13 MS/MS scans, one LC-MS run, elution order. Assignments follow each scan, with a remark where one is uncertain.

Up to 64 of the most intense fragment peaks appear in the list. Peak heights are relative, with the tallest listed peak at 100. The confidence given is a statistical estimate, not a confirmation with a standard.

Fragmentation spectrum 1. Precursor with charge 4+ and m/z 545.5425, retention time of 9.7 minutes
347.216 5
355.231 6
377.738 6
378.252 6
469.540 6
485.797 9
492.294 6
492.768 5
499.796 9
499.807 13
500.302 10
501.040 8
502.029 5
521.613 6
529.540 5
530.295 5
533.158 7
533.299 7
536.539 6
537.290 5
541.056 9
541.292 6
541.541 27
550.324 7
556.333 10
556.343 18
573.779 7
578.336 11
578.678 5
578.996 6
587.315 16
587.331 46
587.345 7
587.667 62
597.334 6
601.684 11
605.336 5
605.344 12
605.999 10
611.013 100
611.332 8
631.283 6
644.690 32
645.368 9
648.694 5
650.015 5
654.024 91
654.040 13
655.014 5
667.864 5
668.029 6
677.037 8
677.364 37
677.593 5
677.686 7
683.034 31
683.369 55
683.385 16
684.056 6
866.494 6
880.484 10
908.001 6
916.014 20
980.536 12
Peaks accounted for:
377.74	b(6)++
499.80	b(8)++ +PF
556.34	b(9)++ +L
880.48	b(15)++
587.33	b(15)+++
916.01	b(16)++ +A
611.01	b(16)+++
980.54	b(17)++ +E
654.02	b(17)+++
683.03	b(18)+++ +S
541.29	prec-NH3++++
587.67	b(15)+++ isotope
683.37	b(18)+++ isotope
Likeliest peptide: KVRKNQPFLGYRGSQAESN, good

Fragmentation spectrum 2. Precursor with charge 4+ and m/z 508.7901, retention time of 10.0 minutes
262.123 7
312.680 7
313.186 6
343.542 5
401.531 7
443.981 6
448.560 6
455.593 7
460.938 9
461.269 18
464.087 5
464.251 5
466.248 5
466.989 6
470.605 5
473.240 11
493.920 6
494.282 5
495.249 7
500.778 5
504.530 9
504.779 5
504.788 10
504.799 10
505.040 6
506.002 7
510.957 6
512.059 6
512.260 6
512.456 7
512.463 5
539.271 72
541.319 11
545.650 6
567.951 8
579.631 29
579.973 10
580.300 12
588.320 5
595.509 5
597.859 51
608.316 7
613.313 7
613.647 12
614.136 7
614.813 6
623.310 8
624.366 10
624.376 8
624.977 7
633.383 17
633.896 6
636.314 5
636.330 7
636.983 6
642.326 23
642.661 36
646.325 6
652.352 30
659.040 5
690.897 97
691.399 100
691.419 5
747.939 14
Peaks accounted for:
541.32	y(8)++
597.86	y(9)++ +I
690.90	y(10)++ +W
460.94	y(10)+++
539.27	b(5)
652.35	b(6) +I
504.53	prec-NH3++++
504.78	prec-NH3++++ isotope
691.40	y(10)++ isotope
Likeliest peptide: RPNNGIWIKLKRRHED, good

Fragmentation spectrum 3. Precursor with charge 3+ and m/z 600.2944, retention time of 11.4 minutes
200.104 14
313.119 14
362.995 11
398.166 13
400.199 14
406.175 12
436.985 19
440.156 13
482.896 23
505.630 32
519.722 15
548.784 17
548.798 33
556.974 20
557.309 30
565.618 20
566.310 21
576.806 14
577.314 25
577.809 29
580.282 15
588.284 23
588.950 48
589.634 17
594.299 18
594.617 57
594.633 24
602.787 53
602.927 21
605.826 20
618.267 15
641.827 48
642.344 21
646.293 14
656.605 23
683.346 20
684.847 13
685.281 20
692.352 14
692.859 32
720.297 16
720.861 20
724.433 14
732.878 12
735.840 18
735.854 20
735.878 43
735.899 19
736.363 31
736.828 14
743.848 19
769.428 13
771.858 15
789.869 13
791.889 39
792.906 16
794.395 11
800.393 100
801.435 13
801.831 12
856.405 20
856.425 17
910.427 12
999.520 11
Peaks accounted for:
999.52	y(9)
548.80	y(10)++ +P
577.31	y(11)++ +G
641.83	y(12)++ +E
692.35	y(13)++ +T
735.88	y(14)++ +S
800.39	y(15)++ +E
200.10	b(2) +AQ
683.35	y(13)-H2O++
791.89	y(15)-NH3++
398.17	b(4)-H2O
685.28	b(7)-H2O
594.30	prec-H2O+++
594.62	prec-NH3+++
594.63	prec-H2O+++ isotope
Likeliest peptide: AQESTEGPGTGQDRPRL, good

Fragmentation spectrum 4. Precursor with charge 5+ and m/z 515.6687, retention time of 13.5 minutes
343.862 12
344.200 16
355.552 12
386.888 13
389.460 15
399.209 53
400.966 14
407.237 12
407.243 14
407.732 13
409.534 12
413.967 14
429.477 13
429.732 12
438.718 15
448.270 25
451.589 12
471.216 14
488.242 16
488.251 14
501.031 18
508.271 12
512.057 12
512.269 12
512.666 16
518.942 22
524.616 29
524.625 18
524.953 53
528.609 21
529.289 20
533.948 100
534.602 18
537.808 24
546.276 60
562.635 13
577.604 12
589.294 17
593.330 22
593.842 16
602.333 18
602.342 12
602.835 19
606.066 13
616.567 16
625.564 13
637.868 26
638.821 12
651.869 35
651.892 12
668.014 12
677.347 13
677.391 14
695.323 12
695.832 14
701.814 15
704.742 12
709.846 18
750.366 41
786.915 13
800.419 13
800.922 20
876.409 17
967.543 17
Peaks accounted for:
399.21	y(3) +SHR
546.28	y(4) +F
750.37	y(6) +GF
488.24	y(8)++ +PQ
409.53	y(10)+++ +NH
695.32	y(11)++ +Y
529.29	b(9)++
593.33	b(10)++ +K
800.42	b(13)++ +YNH
533.95	b(13)+++
800.92	b(13)++ isotope
Likeliest peptide: RGPSRMKPFKYNHPQGFFSHR, good

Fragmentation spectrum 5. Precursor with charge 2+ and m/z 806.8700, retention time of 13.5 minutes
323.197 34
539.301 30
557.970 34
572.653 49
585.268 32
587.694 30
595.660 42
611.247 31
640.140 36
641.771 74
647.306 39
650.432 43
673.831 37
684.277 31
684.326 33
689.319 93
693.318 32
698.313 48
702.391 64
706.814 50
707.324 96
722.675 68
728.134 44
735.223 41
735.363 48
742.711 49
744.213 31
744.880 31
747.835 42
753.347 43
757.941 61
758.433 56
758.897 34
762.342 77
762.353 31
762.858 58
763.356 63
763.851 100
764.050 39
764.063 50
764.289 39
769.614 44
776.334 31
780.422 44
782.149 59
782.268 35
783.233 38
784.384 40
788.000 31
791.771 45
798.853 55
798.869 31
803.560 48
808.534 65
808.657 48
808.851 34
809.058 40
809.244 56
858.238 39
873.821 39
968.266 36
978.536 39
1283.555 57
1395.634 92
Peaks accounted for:
763.36	y(14)++
641.77	b(12)++
698.31	b(13)++ +I
762.34	b(14)++ +Q
763.85	y(14)++ isotope
Likeliest peptide: SPPKGPEEDDETIQA, good

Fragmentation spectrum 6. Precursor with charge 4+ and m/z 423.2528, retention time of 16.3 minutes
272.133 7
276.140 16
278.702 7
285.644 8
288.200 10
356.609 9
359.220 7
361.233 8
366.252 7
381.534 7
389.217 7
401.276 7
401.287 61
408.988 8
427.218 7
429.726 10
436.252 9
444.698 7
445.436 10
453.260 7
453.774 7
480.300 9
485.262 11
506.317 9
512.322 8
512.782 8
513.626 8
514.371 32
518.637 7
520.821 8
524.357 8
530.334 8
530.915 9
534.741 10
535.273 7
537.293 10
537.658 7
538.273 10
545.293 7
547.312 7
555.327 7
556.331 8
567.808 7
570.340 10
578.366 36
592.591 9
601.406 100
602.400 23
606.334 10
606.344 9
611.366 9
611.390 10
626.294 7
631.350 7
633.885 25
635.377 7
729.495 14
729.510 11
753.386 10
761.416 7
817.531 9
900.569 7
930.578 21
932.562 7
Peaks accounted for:
288.20	y(2) +LR
401.29	y(3) +L
514.37	y(4) +L
601.41	y(5) +S
729.50	y(6) +K
930.58	y(8) +NS
578.37	y(10)++ +PK
535.27	b(4)
545.29	b(9)++
633.89	y(11)-NH3++
555.33	int(PKNSK)
Likeliest peptide: KMFQPKNSKSLLLR, firm

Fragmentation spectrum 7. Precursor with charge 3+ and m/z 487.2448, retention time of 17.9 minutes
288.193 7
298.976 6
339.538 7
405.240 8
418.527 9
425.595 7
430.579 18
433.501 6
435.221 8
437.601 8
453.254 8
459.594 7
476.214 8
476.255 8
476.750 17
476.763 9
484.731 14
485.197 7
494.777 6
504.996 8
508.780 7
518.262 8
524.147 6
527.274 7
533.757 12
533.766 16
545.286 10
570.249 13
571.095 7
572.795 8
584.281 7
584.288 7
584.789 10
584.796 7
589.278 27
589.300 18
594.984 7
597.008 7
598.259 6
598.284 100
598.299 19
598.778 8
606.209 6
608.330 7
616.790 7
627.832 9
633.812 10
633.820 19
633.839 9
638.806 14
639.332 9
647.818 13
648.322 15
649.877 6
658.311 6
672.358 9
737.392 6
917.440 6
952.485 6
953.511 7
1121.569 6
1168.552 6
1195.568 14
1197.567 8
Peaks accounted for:
737.39	b(6)
476.26	b(8)++ +VD
533.77	b(9)++ +D
1195.57	b(10) +E
598.28	b(10)++
647.82	b(11)++ +V
589.28	b(10)-H2O++
638.81	b(11)-H2O++
648.32	b(11)++ isotope
Likeliest peptide: PRKPEEVDDEVF, good

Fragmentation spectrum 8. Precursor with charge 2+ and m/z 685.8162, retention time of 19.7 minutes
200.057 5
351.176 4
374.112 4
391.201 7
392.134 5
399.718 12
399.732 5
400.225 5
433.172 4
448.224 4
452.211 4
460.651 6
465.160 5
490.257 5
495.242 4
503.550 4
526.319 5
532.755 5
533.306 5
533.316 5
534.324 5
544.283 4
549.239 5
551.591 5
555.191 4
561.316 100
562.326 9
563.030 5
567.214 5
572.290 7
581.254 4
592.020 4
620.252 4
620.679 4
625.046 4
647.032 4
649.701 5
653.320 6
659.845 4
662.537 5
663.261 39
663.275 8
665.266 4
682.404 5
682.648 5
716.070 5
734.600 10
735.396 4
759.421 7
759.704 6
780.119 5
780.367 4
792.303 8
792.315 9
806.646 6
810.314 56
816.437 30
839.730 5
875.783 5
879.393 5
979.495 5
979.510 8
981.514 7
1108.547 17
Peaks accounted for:
392.13	y(3) +EDE
555.19	y(4) +Y
810.31	y(7) +PTG
351.18	b(3) +HVN
448.22	b(4) +P
561.32	b(5) +L
759.42	b(7) +PT
816.44	b(8) +G
979.50	b(9) +Y
490.26	b(9)++
1108.55	b(10) +E
374.11	y(3)-H2O
792.30	y(7)-H2O
544.28	b(5)-NH3
399.72	b(8)-H2O++
533.32	a(5)
465.16	int(GYED)
663.26	int(PTGYED)
Likeliest peptide: HVNPLPTGYEDE, firm

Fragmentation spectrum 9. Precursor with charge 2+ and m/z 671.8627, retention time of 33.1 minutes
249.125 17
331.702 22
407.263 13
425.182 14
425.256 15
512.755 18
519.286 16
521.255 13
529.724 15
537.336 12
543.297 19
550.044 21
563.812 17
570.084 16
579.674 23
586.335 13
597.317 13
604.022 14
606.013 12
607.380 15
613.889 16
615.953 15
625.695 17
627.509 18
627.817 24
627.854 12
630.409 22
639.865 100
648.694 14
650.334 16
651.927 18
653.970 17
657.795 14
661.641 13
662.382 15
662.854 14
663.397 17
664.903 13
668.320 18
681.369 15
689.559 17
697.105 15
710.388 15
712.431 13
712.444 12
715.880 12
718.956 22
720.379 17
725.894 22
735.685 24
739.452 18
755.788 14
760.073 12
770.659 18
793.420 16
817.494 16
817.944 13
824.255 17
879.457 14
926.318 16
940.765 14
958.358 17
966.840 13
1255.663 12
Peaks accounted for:
817.49	y(7)
425.18	b(4)
521.26	b(9)++
720.38	b(7)-H2O
512.76	b(9)-NH3++
639.87	prec-CH4SO++
662.85	prec-H2O++
Likeliest peptide: [Acetyl]-ASSHTVLM[Oxidation]RLVA, good

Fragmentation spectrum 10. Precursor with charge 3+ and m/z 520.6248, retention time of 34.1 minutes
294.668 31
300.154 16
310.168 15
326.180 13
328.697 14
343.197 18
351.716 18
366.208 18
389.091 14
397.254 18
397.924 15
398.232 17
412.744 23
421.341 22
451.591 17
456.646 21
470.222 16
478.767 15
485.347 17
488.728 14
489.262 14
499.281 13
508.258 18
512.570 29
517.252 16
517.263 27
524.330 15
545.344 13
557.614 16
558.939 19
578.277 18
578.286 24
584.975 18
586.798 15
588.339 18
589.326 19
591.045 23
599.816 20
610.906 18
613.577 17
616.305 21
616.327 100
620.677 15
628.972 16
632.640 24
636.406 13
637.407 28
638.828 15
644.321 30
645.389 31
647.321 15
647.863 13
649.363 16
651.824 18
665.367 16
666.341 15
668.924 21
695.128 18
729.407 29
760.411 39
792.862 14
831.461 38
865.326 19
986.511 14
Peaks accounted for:
645.39	y(6)
760.41	y(7) +D
831.46	y(8) +A
517.25	b(4)
616.33	b(5) +V
729.41	b(6) +L
986.51	b(9) +ADA
300.15	b(5)-NH3++
489.26	a(4)
Likeliest peptide: VRM[Oxidation]NVLADALKSIN, good

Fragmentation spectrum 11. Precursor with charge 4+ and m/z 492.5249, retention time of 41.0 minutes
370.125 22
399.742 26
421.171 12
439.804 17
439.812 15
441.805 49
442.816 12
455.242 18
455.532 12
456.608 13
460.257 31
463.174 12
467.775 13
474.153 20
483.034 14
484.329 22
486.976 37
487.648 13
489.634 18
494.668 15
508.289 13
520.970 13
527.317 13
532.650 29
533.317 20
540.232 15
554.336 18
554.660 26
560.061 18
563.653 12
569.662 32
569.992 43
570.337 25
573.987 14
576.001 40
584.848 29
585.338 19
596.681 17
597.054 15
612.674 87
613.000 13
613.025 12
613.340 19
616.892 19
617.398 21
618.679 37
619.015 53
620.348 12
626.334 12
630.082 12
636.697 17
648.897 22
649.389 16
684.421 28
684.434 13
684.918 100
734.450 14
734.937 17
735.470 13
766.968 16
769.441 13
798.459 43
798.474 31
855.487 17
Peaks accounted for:
798.46	y(6)
399.74	y(6)++
584.85	y(9)++ +LEK
648.90	y(10)++ +K
684.42	y(11)++ +A
456.61	y(11)+++
489.63	y(12)+++ +V
798.47	y(13)++ +E
532.65	y(13)+++
618.68	y(15)+++ +EE
484.33	y(4)-CH4SO
619.02	y(15)+++ isotope
Likeliest peptide: [Acetyl]-AEEEVAKLEKHLM[Oxidation]LLR, fair

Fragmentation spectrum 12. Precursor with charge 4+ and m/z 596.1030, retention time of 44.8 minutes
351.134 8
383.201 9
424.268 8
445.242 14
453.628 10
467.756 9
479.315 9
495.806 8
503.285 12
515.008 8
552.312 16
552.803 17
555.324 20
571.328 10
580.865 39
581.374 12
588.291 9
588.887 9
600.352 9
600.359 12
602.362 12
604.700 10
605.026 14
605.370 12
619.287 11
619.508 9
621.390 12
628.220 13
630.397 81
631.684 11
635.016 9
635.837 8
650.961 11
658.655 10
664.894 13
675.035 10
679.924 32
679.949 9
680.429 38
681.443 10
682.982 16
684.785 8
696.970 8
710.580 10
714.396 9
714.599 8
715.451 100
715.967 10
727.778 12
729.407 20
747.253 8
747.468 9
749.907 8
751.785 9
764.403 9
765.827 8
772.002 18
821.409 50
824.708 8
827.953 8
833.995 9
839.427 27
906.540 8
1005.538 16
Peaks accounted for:
602.36	y(5)
495.81	y(8)++ +FLK
580.87	y(10)++ +GI
630.40	y(11)++ +V
679.92	y(12)++ +V
453.63	y(12)+++
715.45	y(13)++ +A
772.00	y(14)++ +I
906.54	y(17)++ +PDG
604.70	y(17)+++
727.78	y(20)+++ +LKQ
839.43	b(8)
621.39	y(11)-H2O++
552.31	b(5)-H2O
764.40	b(7)-H2O
821.41	b(8)-H2O
467.76	b(9)-H2O++
1005.54	b(10)-H2O
552.80	b(11)-H2O++
680.43	y(12)++ isotope
Likeliest peptide: EALKQPDGIAVVGIFLKIGREK, good

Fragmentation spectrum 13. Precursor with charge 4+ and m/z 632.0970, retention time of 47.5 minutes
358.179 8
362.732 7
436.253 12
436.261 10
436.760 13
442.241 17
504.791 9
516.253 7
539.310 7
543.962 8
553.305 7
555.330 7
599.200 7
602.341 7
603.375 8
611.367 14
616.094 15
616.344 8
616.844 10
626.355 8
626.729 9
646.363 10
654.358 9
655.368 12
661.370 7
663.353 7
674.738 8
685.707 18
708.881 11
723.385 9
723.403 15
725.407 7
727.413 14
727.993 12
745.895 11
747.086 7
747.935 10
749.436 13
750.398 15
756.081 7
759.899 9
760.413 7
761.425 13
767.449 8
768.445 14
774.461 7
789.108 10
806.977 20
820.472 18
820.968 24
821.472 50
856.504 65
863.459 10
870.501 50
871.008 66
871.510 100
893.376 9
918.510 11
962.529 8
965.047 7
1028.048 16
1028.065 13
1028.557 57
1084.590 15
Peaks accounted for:
661.37	y(5)
774.46	y(6) +I
871.51	y(7) +P
436.26	y(7)++
504.79	y(8)++ +H
1028.05	y(17)++
685.71	y(17)+++
1084.59	y(18)++ +L
723.40	y(18)+++
358.18	b(3) +PM[Oxidation]I
708.88	b(12)++
750.40	b(13)-H2O++
616.09	prec-CH4SO++++
616.34	prec-CH4SO++++ isotope
Likeliest peptide: PM[Oxidation]ILGYWNVRGLTHPIRMLLE, good

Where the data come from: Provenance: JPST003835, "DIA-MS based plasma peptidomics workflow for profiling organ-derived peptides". The sample derives from Mus musculus. These are peptides measured without any protease digest. Mass spectrometer used: timsTOF HT.